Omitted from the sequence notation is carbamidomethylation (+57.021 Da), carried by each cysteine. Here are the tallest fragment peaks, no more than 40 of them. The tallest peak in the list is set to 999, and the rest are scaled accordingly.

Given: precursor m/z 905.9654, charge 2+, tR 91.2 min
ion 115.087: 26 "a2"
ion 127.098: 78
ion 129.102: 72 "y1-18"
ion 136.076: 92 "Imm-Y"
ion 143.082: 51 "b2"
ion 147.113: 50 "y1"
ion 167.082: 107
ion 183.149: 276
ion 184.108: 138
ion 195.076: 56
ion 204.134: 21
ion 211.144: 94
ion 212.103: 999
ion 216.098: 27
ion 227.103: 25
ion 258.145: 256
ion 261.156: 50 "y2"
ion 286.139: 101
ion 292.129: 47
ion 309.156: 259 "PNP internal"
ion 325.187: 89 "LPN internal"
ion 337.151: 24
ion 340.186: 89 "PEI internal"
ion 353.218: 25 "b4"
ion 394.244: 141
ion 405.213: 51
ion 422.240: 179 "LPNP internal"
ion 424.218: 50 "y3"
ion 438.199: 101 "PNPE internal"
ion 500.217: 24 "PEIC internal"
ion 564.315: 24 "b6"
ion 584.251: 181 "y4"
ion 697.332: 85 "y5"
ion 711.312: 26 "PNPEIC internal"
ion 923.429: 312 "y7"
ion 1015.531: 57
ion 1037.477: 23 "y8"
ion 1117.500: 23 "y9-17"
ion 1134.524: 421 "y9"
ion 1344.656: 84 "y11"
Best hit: AALPNPIPNPEICYNK
Match probability: 0.99
Other possibilities: -
Explained intensity: 48%
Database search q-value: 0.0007
From protein: Aldehyde dehydrogenase X, mitochondrial (Aldh1b1, Q9CZS1)
Neutral mass: 1809.916 Da
Cleavage: one end was not made by the enzyme
Order taken from the database: L3-P4, P10-E11

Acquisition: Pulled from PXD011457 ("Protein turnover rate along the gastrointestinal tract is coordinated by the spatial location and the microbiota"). The material is from Mus musculus. enzyme=trypsin. How were the ions fragmented? By HCD.